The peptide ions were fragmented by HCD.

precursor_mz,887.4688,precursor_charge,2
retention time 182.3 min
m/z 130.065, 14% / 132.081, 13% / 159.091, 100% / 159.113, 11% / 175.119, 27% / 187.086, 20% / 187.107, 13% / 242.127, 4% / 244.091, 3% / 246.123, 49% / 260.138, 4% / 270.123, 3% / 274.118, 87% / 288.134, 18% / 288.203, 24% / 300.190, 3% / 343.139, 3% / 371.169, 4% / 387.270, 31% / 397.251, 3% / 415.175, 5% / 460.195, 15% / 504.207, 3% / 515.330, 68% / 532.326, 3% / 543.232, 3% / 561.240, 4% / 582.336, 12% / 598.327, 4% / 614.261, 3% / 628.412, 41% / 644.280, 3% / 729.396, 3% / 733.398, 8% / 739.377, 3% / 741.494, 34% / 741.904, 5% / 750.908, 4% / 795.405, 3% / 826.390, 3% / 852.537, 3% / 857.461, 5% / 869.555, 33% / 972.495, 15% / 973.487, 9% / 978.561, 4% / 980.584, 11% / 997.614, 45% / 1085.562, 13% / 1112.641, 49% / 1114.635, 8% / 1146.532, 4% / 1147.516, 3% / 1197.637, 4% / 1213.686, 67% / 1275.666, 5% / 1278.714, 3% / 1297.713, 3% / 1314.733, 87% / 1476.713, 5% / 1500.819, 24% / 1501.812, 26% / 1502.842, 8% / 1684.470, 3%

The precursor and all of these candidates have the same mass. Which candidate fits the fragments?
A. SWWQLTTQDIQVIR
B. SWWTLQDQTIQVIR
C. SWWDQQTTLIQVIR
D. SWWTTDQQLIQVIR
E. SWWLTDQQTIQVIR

Option D, SWWTTDQQLIQVIR. Ion matches (b and y): 11 for A, 13 for B, 12 for C, 17 for D and 11 for E.

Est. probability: 99%
Fragment annotation:
W immonium: 159.091
b2: 274.118
y11: 1314.733
y4: 515.330
y10: 1213.686
a2: 246.123
y9: 1112.641
y8: 997.614
y5: 628.412
y6: 741.494
y7: 869.555
y3: 387.270
y1: 175.119
y12 isotope: 1501.812
y12: 1500.819
y2: 288.203
int. WT: 288.134
b3: 460.195
y8-NH3: 980.584
y12-H2O++: 741.904
y12++: 750.908
b9: 1146.532
b4: 561.240
int. WT-CO: 260.138
b4-H2O: 543.232
y11-NH3: 1297.713
b5-H2O: 644.280
int. WT-H2O: 270.123
int. WTTD: 504.207
y7-NH3: 852.537
int. DQ: 244.091